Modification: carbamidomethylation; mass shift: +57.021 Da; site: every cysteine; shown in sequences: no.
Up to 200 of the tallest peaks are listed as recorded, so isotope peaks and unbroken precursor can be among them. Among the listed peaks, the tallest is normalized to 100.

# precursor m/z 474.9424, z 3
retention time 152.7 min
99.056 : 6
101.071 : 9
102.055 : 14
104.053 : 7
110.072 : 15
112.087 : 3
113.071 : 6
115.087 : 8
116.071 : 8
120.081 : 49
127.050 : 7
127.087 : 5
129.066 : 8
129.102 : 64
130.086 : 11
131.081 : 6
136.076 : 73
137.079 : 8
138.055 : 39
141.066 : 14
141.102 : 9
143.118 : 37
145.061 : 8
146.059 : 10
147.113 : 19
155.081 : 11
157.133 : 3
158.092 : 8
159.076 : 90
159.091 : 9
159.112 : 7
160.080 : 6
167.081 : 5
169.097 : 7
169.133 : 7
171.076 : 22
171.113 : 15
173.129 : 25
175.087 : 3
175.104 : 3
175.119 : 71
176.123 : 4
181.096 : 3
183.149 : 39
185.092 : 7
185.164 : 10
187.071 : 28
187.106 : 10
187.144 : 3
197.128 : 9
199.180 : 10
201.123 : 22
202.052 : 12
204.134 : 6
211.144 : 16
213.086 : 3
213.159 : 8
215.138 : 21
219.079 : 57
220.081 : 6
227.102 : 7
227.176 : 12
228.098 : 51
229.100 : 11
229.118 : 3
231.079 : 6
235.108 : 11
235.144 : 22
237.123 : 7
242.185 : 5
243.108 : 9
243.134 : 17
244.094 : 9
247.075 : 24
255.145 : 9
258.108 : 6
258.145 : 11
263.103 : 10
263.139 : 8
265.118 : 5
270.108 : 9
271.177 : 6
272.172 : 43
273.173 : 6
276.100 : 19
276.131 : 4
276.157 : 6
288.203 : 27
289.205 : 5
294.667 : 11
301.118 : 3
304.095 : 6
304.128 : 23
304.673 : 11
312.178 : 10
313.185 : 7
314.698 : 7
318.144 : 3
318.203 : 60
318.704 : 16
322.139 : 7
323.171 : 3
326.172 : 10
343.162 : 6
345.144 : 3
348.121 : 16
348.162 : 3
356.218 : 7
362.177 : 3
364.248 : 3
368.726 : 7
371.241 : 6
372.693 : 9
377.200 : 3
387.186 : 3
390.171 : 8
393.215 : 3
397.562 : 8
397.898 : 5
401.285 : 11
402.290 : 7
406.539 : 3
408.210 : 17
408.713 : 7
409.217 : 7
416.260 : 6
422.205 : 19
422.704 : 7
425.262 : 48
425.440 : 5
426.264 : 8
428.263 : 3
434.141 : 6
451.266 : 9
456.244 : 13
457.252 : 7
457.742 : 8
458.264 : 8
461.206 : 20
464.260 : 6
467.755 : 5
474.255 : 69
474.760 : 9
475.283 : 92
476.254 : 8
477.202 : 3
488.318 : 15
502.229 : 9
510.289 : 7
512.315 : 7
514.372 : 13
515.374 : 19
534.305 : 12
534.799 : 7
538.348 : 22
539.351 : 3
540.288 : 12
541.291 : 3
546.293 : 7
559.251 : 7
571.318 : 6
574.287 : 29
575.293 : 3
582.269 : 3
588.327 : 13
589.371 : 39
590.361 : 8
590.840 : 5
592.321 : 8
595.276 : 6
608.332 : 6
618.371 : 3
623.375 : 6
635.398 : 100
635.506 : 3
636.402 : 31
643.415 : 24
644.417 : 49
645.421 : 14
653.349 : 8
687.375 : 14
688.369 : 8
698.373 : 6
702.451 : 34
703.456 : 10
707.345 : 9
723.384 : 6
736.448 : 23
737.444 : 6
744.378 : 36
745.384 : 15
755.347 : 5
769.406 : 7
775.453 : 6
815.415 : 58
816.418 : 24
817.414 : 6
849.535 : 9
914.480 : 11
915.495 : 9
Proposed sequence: AM[Oxidation]ELILTPIIHR (0.99)
Precursor mass error: -0.8 ppm
Share of listed intensity explained: 23%
Bond coverage: 11 of 11
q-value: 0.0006
Annotation:
635.398 y5
175.119 y1
318.203 y5²⁺
219.079 b2
425.262 y3
636.402 y5 isotope
574.287 b5
736.448 y6
538.348 y4
461.206 b4
318.704 y5²⁺ isotope
348.121 b3
110.072 immonium H
102.055 immonium E
687.375 b6
155.081 b2-CH4SO
312.178 y2
849.535 y7
451.266 y11³⁺
426.264 y3 isotope
158.092 y1-NH3
390.171 internal M[Oxidation]EL
368.726 y6²⁺
356.218 internal ELI
104.053 immonium M
546.293 a5
510.289 b5-CH4SO
416.260 y7-H2O²⁺
220.081 b2 isotope
623.375 b6-CH4SO
176.123 y1 isotope
539.351 y4 isotope
618.371 y5-NH3
575.293 b5 isotope
112.087 immonium R-NH3

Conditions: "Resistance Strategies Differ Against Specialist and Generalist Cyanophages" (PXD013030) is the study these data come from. The sample: organism: Synechococcus; treatment: uninfected. The proteins had been digested by trypsin. For these measurements the instrument was Q Exactive and fragmentation was done by HCD.